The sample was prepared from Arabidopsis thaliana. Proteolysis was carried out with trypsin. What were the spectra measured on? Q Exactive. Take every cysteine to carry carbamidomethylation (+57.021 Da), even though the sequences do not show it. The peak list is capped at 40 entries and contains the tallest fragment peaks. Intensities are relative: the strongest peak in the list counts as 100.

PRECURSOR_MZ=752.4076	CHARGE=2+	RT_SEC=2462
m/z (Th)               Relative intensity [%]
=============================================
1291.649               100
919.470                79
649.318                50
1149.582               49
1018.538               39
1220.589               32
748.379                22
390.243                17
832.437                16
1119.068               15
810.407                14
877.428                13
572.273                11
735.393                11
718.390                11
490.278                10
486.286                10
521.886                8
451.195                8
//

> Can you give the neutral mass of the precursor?
1502.801 Da, obtained as 2 × (m/z − 1.00728).

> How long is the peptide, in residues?
Number of residues: 14.

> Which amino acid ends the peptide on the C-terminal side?
R (arginine).

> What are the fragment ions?
490.278 (y4) | 718.390 (y6) | 832.437 (y7) | 919.470 (y8) | 1018.538 (y9) | 1149.582 (y10) | 1291.649 (y12)

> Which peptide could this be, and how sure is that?
VIAAMVSNVEAMIR
Probability: 99%
Also possible: none in contention

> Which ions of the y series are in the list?
y4, y6, y7, y8, y9, y10 and y12.